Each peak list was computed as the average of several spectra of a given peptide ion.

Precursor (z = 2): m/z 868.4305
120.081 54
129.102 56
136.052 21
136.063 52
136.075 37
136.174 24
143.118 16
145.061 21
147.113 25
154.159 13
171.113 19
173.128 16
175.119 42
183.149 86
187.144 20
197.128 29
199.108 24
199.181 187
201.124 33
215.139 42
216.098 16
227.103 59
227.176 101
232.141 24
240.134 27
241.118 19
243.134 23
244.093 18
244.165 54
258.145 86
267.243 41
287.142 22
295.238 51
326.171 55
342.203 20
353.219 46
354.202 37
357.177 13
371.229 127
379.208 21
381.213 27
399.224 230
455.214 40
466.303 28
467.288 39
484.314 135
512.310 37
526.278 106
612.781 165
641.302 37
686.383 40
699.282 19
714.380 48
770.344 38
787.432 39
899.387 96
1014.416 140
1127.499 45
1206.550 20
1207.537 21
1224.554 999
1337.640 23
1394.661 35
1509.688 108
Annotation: 175.119 y1; 232.141 y2; 379.208 y3; 526.278 y4; 641.302 y5; 770.344 y6; 899.387 y7; 1014.416 y8; 1127.499 y9; 1224.554 y10; 612.781 y10(2+); 1337.640 y11; 1394.661 y12; 1509.688 y13; 227.176 b2; 342.203 b3; 399.224 b4; 512.310 b5; 1206.550 y10-H2O; 1207.537 y10-NH3; 381.213 b4-H2O; 199.181 a2; 371.229 a4; 484.314 a5; 143.118 int GI-CO; 171.113 int GI; 326.171 int PID; 455.214 int PIDE; 699.282 int PIDEED; 120.081 immonium F
Candidate peptides:
1) LLN(+0.98)GIPIDEEDFFGR: 0.99
PTMs: deamidation on N3; Formula: C79H118N18O26; Explained intensity: 71%

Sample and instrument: The sample comes from Escherichia coli. The fragments were produced by HCD.